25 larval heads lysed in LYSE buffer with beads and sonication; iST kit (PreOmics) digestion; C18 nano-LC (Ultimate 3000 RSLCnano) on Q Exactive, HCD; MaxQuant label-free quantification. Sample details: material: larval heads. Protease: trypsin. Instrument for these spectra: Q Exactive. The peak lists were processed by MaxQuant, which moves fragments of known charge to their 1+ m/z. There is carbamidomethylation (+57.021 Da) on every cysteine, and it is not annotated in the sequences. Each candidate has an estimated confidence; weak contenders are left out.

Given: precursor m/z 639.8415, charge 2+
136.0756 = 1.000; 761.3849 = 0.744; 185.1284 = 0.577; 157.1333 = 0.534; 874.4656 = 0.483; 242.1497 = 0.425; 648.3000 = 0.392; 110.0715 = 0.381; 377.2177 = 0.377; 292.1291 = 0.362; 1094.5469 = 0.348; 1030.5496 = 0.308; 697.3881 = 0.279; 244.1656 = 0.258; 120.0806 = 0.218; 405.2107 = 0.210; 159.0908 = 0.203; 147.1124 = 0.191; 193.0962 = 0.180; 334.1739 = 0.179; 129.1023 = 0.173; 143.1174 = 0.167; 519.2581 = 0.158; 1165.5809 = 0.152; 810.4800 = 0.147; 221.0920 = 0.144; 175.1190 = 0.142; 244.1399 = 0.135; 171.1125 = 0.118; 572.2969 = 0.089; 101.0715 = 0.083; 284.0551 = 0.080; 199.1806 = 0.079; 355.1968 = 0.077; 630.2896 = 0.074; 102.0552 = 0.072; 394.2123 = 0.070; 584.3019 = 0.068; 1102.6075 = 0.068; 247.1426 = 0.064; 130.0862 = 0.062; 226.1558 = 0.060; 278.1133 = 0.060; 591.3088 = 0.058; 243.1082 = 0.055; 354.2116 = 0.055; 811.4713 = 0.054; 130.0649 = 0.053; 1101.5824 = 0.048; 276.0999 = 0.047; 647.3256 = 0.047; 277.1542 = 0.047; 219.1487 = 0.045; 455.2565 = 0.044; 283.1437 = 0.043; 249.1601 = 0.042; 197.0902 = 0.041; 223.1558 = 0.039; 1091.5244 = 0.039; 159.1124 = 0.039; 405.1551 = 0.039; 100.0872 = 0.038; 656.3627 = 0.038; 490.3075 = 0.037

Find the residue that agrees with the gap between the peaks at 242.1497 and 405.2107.
The residue mass of tyrosine (Y) is 163.0633, which matches the gap of 163.0610.

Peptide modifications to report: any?
Yes, it bears oxidation on M8.

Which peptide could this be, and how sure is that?
IAGYLIEM[Oxidation]QPK
Confidence: 99%

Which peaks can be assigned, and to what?
- Imm-Y, 136.0756
- y6, 761.3849
- b2, 185.1284
- a2, 157.1333
- y7, 874.4656
- b3, 242.1497
- y5, 648.3000
- a4, 377.2177
- int AGY, 292.1291
- y9, 1094.5469
- y9-CH4SO, 1030.5496
- y6-CH4SO, 697.3881
- y2, 244.1656
- b4, 405.2107
- y1, 147.1124
- int GY-CO, 193.0962
- int GYL, 334.1739
- y1-H2O, 129.1023
- y4, 519.2581
- y10, 1165.5809
- int GY, 221.0920
- Imm-Q, 101.0715
- y3-NH3, 355.1968
- y5-H2O, 630.2896
- Imm-E, 102.0552
- y5-CH4SO, 584.3019
- y1-NH3, 130.0862
- y2-H2O, 226.1558
- y3-H2O, 354.2116
- int M[Oxidation]Q, 276.0999
- int YL, 277.1542
- y4-CH4SO, 455.2565
- int YL-CO, 249.1601

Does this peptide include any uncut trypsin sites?
Count: 0.

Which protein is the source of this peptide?
Titin isoform X1 (ttn.1, A0AC58GHJ4), residues 18588 to 18598.

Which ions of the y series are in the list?
y1, y2, y4, y5, y6, y7, y9 and y10.